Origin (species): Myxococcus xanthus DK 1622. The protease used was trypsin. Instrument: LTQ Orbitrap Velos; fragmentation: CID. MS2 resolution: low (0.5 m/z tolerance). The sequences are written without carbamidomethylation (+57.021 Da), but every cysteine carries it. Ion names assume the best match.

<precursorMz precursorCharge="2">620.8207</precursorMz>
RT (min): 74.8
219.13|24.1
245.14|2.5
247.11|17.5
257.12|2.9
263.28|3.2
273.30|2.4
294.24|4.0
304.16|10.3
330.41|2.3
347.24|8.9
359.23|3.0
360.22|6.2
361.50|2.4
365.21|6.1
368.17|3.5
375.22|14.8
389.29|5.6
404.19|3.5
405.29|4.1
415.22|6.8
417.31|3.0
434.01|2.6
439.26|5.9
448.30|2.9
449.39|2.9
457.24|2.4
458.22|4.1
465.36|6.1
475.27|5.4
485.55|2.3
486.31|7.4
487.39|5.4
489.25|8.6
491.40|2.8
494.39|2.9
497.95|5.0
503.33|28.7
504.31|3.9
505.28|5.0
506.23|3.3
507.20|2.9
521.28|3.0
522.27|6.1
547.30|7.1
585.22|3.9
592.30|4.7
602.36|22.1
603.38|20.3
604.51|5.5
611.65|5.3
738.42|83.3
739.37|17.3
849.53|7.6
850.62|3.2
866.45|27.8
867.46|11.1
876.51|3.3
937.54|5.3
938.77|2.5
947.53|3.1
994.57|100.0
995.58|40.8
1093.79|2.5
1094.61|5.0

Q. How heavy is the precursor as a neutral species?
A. M = (m/z − 1.00728) × 2 = 1239.627 Da.

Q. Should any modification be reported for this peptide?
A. No, nothing to report.

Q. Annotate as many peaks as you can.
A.
  994.57 y9
  738.42 y6
  995.58 y9 13C
  503.33 b5
  866.45 y7
  219.13 a2
  247.11 b2
  739.37 y6 13C
  375.22 b4
  867.46 y7 13C
  304.16 b3
  347.24 a4 or y3-H2O
  486.31 b5-NH3
  547.30 y10++
  365.21 y3
  475.27 a5
  937.54 y8
  1094.61 b10
  294.24 y2
  504.31 b5 13C
  876.51 b8
  947.53 b9
  494.39 y4

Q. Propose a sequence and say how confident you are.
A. FVGAQPFEAFK (prob. 99%)